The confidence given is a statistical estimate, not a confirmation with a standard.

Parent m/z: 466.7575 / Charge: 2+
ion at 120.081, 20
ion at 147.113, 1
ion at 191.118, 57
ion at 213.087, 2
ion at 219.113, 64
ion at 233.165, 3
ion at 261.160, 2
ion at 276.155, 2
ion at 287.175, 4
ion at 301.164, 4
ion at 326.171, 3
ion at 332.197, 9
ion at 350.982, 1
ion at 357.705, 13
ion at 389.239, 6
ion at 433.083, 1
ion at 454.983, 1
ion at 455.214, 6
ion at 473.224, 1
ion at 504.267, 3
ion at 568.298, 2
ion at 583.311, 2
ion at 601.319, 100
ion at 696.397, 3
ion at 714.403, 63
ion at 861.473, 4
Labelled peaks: y1 +K (147.113), y2 +E (276.155), y3 +L (389.239), y4 +D (504.267), y5 +P (601.319), y5 2+ (301.164), y6 +L (714.403), y6 2+ (357.705), y7 +F (861.473), b2 +AF (219.113), b3 +L (332.197), y5-H2O (583.311), y6-H2O (696.397), a2 (191.118), int(PD) (213.087), int(FL-CO) (233.165), int(FL) (261.160), int(LPD) (326.171), int(PDLE) (455.214), imm(F) (120.081)
Top hit: AFLPDLEK, 0.99
Chemical formula: C44H69N9O13
Share of listed intensity explained: 97%
Protein: Hemojuvelin (HJV, Q6ZVN8)
Position in protein: 386-393
Stretches of unproven order: none

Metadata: The sample comes from Homo sapiens. Digestion: trypsin. Frag. method: HCD.